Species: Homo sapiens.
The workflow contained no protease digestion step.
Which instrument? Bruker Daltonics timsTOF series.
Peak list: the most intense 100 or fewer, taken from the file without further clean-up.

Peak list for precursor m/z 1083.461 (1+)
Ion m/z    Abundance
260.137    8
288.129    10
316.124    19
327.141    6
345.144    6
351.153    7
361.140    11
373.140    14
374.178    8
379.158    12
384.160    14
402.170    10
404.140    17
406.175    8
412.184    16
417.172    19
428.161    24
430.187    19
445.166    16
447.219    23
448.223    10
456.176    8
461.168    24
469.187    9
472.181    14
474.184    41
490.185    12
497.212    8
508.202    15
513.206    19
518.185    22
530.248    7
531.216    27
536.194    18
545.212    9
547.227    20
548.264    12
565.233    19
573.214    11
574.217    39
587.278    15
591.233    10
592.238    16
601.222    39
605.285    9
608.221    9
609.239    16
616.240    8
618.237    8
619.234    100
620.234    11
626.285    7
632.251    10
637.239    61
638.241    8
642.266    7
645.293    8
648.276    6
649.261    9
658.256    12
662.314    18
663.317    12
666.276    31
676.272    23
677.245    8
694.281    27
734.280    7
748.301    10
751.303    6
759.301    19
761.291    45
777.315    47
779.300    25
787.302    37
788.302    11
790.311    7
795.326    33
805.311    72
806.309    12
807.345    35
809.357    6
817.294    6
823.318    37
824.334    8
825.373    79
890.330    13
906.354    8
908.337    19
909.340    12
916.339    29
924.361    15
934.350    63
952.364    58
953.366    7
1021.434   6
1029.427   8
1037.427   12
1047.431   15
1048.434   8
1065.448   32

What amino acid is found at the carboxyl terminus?
Residue: leucine or isoleucine (L/I).

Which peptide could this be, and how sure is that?
EEYGGTWEL, 0.99

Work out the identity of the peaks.
379.158 YGGT internal; 402.170 GGTW internal; 417.172 TWE internal; 447.219 y3; 448.223 y3 isotope; 461.168 b4-H2O; 508.202 a5; 518.185 b5-H2O; 530.248 y4-H2O; 536.194 b5; 548.264 y4; 587.278 y5-H2O; 605.285 y5; 609.239 a6; 619.234 b6-H2O; 620.234 b6-H2O isotope; 637.239 b6; 638.241 b6 isotope; 662.314 y6; 663.317 y6 isotope; 795.326 a7; 805.311 b7-H2O; 806.309 b7-H2O isotope; 807.345 y7-H2O; 823.318 b7; 824.334 b7 isotope; 825.373 y7; 924.361 a8; 934.350 b8-H2O; 952.364 b8; 953.366 b8 isotope; 1065.448 precursor-H2O

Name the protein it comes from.
GEL complex subunit OPTI (RAB5IF, Q9BUV8), residues 95 to 103.